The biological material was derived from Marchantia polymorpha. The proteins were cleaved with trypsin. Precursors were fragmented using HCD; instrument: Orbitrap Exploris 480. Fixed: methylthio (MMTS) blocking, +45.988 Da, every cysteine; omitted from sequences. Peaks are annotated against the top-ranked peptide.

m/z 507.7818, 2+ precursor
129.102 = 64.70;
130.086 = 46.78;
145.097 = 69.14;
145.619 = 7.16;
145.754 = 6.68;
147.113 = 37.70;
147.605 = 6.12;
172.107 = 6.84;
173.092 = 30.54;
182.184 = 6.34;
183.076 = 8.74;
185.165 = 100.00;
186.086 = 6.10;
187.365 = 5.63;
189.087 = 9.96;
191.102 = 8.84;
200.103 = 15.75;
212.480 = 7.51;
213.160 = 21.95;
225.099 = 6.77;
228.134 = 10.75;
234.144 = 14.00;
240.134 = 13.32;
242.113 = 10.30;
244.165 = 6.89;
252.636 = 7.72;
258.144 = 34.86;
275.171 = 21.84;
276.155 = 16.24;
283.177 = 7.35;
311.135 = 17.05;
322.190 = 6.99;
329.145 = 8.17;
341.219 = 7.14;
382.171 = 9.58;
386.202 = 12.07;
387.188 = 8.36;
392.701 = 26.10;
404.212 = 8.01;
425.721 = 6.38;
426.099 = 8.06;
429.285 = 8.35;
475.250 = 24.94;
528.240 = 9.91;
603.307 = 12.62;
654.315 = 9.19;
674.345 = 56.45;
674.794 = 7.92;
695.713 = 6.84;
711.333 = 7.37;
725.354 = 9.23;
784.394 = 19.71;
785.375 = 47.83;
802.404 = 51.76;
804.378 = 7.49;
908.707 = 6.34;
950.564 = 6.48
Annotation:
ion	m/z
y1	147.11
y2	275.17
y3	404.21
y4	475.25
y5	603.31
y6	674.35
y7	802.40
b2	213.16
b3	341.22
y1-H2O	129.10
y1-NH3	130.09
y2-NH3	258.14
y3-H2O	386.20
y3-NH3	387.19
y7-H2O	784.39
y7-NH3	785.38
y7-H2O++	392.70
a2	185.17
int(QA-CO)	172.11
int(QA)	200.10
int(VQ)	228.13
int(QAE-H2O)	311.14
int(QAE)	329.15
Match: LVQAQAEQK (99%)
Precursor mass error: -1.5 ppm; Explained intensity: 64%; Bonds covered: 7 of 8; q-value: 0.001; Measured neutral mass: 1013.549 Da